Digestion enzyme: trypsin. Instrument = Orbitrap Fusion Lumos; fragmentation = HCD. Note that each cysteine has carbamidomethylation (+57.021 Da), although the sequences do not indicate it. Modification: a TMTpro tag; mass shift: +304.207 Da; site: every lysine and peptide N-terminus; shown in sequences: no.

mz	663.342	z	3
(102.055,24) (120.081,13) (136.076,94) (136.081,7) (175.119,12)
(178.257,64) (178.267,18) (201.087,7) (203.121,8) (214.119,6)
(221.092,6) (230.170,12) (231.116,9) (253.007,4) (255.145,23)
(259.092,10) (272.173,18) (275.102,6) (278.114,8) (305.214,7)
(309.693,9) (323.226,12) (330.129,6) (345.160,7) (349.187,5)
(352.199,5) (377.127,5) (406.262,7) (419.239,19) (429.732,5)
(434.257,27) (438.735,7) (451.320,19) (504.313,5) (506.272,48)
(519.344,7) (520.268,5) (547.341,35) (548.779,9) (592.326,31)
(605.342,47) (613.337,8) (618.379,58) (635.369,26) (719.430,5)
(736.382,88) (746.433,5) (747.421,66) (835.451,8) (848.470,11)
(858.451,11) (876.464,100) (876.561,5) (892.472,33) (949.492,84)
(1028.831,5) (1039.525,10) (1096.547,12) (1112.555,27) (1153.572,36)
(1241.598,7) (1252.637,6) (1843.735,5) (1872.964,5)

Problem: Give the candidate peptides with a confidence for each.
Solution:
* EIAEEYGGVMVSFPR (very strong)

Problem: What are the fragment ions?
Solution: 175.119 y(1)+ | 272.173 y(2)+ | 419.239 y(3)+ | 506.272 y(4)+ | 605.342 y(5)+ | 736.382 y(6)+ | 835.451 y(7)+ | 892.472 y(8)+ | 949.492 y(9)+ | 1112.555 y(10)+ | 1241.598 y(11)+ | 434.257 b(1)+ | 547.341 b(2)+ | 618.379 b(3)+ | 747.421 b(4)+ | 876.464 b(5)+ | 1039.525 b(6)+ | 1096.547 b(7)+ | 1153.572 b(8)+ | 1252.637 b(9)+ | 255.145 y(2)-NH3+ | 858.451 b(5)-H2O+ | 406.262 a(1)+ | 519.344 a(2)+ | 719.430 a(4)+ | 848.470 a(5)+ | 201.087 AE internal | 203.121 VM-CO internal | 214.119 GGV internal | 221.092 YG internal | 231.116 VM internal | 259.092 EE internal | 278.114 YGG internal | 330.129 AEE internal | 345.160 GGVM internal | 102.055 imm E | 120.081 imm F | 136.076 imm Y | 305.214 intact tag

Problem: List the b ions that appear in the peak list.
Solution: b1, b2, b3, b4, b5, b6, b7, b8 and b9.